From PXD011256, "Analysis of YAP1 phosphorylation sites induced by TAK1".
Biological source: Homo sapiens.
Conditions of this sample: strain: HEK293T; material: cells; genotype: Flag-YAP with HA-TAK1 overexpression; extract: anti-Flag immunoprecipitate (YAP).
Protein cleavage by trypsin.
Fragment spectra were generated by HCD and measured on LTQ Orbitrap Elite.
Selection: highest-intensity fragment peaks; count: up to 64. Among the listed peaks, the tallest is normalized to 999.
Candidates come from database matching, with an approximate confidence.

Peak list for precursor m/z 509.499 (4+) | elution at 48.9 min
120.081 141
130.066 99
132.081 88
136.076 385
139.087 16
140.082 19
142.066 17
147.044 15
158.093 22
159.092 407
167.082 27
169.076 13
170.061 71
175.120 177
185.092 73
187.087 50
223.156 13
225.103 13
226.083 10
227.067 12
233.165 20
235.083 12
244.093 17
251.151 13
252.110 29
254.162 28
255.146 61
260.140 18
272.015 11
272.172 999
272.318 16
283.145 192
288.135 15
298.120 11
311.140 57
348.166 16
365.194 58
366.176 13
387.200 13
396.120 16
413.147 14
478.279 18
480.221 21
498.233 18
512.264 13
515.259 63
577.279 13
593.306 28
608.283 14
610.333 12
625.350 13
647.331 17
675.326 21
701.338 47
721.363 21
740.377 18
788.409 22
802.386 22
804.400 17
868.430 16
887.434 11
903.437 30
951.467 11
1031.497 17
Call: YFLNHIDQTTTWQDPR (prob. 0.99)
Formula: C92H131N25O28
Intensity explained: 79%
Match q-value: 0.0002
Stretches of unproven order: Y1-F2, L3-H5
Peak labels:
  175.12 y1
  272.17 y2
  387.20 y3
  515.26 y4
  701.34 y5
  802.39 y6
  311.14 b2
  675.33 b5
  788.41 b6
  903.44 b7
  1031.50 b8
  158.09 y1-NH3
  254.16 y2-H2O
  255.15 y2-NH3
  498.23 y4-NH3
  283.15 a2
  647.33 a5
  223.16 internal HI-CO
  244.09 internal DQ
  251.15 internal HI
  252.11 internal NH
  260.14 internal TW-CO
  288.14 internal TW
  365.19 internal LNH
  366.18 internal HID
  478.28 internal LNHI
  480.22 internal NHID
  512.26 internal FLNH
  120.08 F immonium
  136.08 Y immonium
  159.09 W immonium